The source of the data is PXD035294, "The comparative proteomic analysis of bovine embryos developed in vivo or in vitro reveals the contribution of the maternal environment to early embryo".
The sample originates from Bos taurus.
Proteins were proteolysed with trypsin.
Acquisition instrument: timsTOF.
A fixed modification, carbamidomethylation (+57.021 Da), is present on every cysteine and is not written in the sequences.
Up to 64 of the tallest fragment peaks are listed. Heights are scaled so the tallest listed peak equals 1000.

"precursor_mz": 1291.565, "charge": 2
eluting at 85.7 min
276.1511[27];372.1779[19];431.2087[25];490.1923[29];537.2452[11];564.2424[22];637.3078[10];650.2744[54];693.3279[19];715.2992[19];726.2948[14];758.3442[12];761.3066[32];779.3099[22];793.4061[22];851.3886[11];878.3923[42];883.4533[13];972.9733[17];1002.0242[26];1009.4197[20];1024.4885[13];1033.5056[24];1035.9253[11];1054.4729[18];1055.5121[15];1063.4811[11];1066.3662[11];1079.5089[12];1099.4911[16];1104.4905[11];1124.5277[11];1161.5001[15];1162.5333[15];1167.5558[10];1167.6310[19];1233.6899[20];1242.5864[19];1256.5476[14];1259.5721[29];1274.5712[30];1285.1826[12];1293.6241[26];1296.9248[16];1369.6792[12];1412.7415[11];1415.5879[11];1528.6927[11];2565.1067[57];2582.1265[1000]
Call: IM[Oxidation]QSSSEVGYDAMLGDFVNM[Oxidation]VEK [fairly high]
Modified residues: oxidation on M2 and oxidation on M20
Matched intensity: 63%
Cleavages seen: 7 of 22
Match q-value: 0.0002
Precursor neutral mass: 2581.115 Da
Order not shown by the fragments: I1-M2, Q3-S6, G9-M13, G15-V21, E22-K23
Annotated peaks:
y2 276.1511
b6 650.2744
b7-18 761.3066
b7 779.3099
b8 878.3923
y9 1054.4729
y21(2+) 1161.5001
y10 1167.5558
prec 2582.1265